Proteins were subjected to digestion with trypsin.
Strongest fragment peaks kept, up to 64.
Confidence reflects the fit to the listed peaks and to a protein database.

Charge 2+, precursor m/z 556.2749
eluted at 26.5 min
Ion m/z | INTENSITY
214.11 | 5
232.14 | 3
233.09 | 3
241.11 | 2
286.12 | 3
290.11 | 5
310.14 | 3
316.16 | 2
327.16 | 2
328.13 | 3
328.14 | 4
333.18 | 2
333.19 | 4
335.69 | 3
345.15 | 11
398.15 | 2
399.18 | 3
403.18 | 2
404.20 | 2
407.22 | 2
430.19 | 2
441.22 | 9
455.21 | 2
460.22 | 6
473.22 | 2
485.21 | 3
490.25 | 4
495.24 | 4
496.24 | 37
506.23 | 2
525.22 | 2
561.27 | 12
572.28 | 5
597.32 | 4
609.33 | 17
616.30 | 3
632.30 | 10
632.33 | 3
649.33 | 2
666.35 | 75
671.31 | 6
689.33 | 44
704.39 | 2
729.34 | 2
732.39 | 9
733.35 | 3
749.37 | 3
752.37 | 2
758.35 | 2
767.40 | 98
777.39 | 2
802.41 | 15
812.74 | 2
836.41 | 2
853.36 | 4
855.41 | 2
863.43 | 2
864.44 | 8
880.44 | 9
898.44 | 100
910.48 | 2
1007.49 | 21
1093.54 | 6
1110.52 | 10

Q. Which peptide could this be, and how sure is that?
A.
1) NVMTGIYTGR | firm

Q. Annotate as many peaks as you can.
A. 214.11: b2+, 232.14: y2+, 233.09: int MT, 316.16: y3-NH3+, 328.13: b3-NH3+, 333.19: y3+, 345.15: b3+, 441.22: y8-NH3++, 485.21: b5-H2O+, 490.25: y9-H2O++, 496.24: y4+, 609.33: y5+, 616.30: b6+, 649.33: y6-NH3+, 666.35: y6+, 767.40: y7+, 880.44: b8+, 898.44: y8+

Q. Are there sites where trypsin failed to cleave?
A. Count: 0.

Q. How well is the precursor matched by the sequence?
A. We calculate m/z 556.2819, so the error is -12.5 ppm.